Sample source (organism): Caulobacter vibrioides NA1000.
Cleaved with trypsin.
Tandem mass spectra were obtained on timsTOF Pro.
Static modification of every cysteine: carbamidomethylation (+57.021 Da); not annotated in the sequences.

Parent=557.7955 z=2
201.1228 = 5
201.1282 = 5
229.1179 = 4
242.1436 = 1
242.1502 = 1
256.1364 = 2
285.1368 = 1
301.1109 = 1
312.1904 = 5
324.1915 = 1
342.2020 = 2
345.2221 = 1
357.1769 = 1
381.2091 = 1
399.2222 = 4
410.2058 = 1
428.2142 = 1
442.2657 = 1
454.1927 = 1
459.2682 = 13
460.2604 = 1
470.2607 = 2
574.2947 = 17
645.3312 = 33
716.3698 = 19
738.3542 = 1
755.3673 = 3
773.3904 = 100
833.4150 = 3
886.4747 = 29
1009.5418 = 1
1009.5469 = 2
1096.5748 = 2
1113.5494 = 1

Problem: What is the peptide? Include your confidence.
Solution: DLLGAADNLGR (confidence 0.99)

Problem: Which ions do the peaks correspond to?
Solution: 201.12 -> a2 | 229.12 -> b2 | 242.15 -> internal LGA | 324.19 -> b3-H2O | 342.20 -> b3 | 345.22 -> y3 | 381.21 -> b4-H2O | 399.22 -> b4 | 442.27 -> a5 | 459.27 -> y4 | 470.26 -> b5 | 574.29 -> y5 | 645.33 -> y6 | 716.37 -> y7 | 773.39 -> y8 | 886.47 -> y9

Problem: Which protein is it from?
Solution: Protein GrpE (grpE, B8GXP4), residues 68 to 78.